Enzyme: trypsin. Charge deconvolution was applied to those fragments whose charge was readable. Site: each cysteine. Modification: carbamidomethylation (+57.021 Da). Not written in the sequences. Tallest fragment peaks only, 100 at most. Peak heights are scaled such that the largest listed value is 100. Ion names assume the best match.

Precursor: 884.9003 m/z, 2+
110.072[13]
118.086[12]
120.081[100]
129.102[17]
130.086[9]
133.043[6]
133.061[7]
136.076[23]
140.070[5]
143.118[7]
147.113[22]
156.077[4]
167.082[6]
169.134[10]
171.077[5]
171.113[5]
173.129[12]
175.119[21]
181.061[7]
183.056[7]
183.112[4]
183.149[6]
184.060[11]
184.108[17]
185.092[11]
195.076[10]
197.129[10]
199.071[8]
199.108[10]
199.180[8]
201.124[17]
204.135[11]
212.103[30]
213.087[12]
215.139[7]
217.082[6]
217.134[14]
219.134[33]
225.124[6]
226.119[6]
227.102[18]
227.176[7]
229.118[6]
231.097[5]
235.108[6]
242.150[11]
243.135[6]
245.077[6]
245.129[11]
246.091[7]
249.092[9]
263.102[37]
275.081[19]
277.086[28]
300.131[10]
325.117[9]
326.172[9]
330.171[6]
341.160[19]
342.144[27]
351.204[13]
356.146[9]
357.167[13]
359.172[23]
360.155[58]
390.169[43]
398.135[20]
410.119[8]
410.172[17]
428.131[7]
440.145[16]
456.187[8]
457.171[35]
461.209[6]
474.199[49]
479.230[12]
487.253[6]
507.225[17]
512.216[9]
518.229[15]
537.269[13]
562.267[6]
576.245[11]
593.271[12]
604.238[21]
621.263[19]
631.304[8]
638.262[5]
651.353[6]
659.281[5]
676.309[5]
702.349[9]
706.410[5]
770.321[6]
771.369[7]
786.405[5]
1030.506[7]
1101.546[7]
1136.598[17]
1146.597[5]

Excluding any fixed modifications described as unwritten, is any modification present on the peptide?
Reportable modification: yes; oxidation on M1.

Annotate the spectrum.
y1 = 118.09, y2 = 219.13, b2 = 277.09, b3 = 390.17, b4 = 518.23, b6 = 702.35, y2-H2O = 201.12, y4-H2O = 461.21, b2-CH4SO = 213.09, b3-CH4SO = 326.17, b7-H2O = 771.37, a2 = 249.09, immonium C(cam) = 133.04

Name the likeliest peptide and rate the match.
M(+15.99)ELQLASLNCNMETV
Estimated confidence: 99%
Alternatives: none close

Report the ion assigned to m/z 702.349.
m/z 702.349 is identified as b6, representing the first 6 residues (MELQLA), charge 1+.